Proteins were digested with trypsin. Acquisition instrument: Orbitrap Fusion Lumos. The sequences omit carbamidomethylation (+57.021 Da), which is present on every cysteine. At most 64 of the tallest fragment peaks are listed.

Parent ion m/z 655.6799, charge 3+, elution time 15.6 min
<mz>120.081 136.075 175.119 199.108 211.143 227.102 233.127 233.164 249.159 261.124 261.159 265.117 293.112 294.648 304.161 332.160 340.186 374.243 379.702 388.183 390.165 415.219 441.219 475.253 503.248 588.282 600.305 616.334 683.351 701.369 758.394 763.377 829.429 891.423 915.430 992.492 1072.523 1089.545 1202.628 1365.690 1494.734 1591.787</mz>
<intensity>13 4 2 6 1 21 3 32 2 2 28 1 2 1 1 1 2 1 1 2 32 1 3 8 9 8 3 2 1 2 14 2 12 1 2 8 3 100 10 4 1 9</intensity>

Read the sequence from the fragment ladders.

Precursor m/z 655.6799, charge 3+, neutral mass 1964.018 Da.

Series: y; read from: C-terminus; start: water plus a proton (19.018):
y1 175.119: +156.101 = R
y2 304.161: +129.042 = E
y3 441.219: +137.058 = H
y4 588.282: +147.063 = F
y5 701.369: +113.087 = L/I
y6 758.394: +57.025 = G
y7 829.429: +71.035 = A
y8 992.492: +163.063 = Y
y9 1089.545: +97.053 = P
y10 1202.628: +113.083 = L/I
y11 1365.690: +163.062 = Y
y12 1494.734: +129.044 = E
y13 1591.787: +97.053 = P
End of the y ladder to MH+: 373.24 = a gap (residues unknown)

The b-ion series, read from the N-terminus, with a start of 1.007 (one proton):
b2 261.159: +260.152 = perhaps F + L/I (order unknown)
b3 374.243: +113.084 = L/I

Combined: [gap 260.152]LPEYLPYAGLFHER. These steps give only the mass of each gap. Each L may be isoleucine.

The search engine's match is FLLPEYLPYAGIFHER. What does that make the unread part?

260.152 Da is FL, whose residues add up to 260.152.
Whole peptide: calculated 1964.020 Da, measured 1964.018.

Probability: 0.99
What each peak is:
175.119: y1
304.161: y2
441.219: y3
588.282: y4
294.648: y4^2
701.369: y5
758.394: y6
379.702: y6^2
829.429: y7
415.219: y7^2
992.492: y8
1089.545: y9
1202.628: y10
1365.690: y11
683.351: y11^2
1494.734: y12
1591.787: y13
261.159: b2
374.243: b3
1072.523: y9-NH3
233.164: a2
199.108: PE-CO internal
211.143: LP internal
227.102: PE internal
233.127: PY-CO internal
261.124: PY internal
265.117: EY-CO internal
293.112: EY internal
332.160: PYA internal
340.186: LPE internal
390.165: PEY internal
503.248: LPEY internal
600.305: PEYLP internal
120.081: imm(F)
136.075: imm(Y)